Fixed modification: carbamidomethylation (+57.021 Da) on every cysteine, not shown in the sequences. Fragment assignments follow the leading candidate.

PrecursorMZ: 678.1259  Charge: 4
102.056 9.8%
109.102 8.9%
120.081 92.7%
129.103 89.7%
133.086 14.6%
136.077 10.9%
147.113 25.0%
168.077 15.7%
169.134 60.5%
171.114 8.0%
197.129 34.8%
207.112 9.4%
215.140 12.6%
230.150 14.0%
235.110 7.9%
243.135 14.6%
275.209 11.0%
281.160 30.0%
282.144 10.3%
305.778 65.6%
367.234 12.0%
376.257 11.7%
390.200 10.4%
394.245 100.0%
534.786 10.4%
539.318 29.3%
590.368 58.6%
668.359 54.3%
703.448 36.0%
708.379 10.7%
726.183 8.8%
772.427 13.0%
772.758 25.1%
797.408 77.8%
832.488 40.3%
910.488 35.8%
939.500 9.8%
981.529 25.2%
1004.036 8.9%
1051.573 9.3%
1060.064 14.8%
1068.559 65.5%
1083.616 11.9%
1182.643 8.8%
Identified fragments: immonium E = 102.056, immonium F = 120.081, y1-H2O = 129.103, immonium Y = 136.077, y1 = 147.113, PV-CO internal = 169.134, GL internal = 171.114, PV internal = 197.129, SF-CO internal = 207.112, LE-CO internal = 215.140, TK internal = 230.150, SF internal = 235.110, LE internal = 243.135, y2 = 275.209, b3 = 282.144, y3 = 376.257, y6-H2O++ = 390.200, y9++ = 534.786, y4 = 539.318, y5 = 668.359, y12++ = 708.379, y20+++ = 772.427, y20+++ isotope = 772.758, y6 = 797.408, y7 = 910.488, y8 = 981.529, y18-NH3++ = 1051.573, y18++ = 1060.064, y9 = 1068.559
Top candidate: (pyro)-QGLLPVLESFKVSFLSALEEYTKK
Confidence: 0.99
Mods: cyclisation to pyroglutamate on the N-terminus | Molecular formula: C128H201N27O37 | Theoretical neutral mass: 2708.4677 Da | Mass error: +2.5 ppm | Matched intensity: 65% | Backbone bonds with an ion: 13 of 23 | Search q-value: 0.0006 | Protein match: Apolipoprotein A-I (APOA1, P02647) | Location: 240-263 | Organism: Homo sapiens

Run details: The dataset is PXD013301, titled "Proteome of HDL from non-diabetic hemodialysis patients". The analysed material came from Homo sapiens. Digestion: trypsin. Spectra from Q Exactive.